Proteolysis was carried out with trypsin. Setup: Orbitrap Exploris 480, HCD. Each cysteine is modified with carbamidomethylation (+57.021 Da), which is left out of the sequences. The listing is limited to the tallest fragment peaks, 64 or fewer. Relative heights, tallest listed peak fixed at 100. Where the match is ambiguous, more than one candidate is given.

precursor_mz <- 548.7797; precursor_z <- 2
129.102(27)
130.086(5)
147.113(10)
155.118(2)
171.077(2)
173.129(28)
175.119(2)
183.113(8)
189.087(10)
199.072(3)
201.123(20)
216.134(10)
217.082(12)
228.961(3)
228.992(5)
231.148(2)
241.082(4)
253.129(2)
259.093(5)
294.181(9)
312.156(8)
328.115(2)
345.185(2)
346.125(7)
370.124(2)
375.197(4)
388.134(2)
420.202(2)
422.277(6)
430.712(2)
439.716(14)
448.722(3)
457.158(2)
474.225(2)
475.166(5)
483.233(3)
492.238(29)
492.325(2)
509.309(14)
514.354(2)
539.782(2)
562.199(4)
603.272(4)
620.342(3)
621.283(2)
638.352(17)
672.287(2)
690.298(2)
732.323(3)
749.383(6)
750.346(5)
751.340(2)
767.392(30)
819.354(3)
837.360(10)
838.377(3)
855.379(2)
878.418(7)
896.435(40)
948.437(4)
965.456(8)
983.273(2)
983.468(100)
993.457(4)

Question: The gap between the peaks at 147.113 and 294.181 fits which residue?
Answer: The spacing comes out at 147.068. That corresponds to phenylalanine (F), residue mass 147.068.

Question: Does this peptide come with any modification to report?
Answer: No, none to report.

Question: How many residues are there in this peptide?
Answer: Its length is 9 residues.

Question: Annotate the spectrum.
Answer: 147.113 y1 +K, 294.181 y2 +F, 422.277 y3 +K, 509.309 y4 +S, 638.352 y5 +E, 767.392 y6 +E, 896.435 y7 +E, 448.722 y7++, 983.468 y8 +S, 492.238 y8++, 201.123 b2 +IS, 129.102 y1-H2O, 130.086 y1-NH3, 620.342 y5-H2O, 749.383 y6-H2O, 375.197 y6-H2O++, 878.418 y7-H2O, 439.716 y7-H2O++, 965.456 y8-H2O, 483.233 y8-H2O++, 183.113 b2-H2O, 312.156 b3-H2O, 173.129 a2, 189.087 int(SE-CO), 199.072 int(SE-H2O), 216.134 int(SK), 217.082 int(SE), 241.082 int(EE-H2O), 259.093 int(EE), 328.115 int(SEE-H2O), 346.125 int(SEE), 370.124 int(EEE-H2O), 388.134 int(EEE), 475.166 int(SEEE)

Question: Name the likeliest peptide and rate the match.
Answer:
#1 ISEEESKFK - 99%

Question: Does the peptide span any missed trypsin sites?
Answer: The chain stayed uncut after K7, which makes 1.

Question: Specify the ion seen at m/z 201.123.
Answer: m/z 201.123 is labelled b2, which refers to the first 2 residues (IS), charge 1+.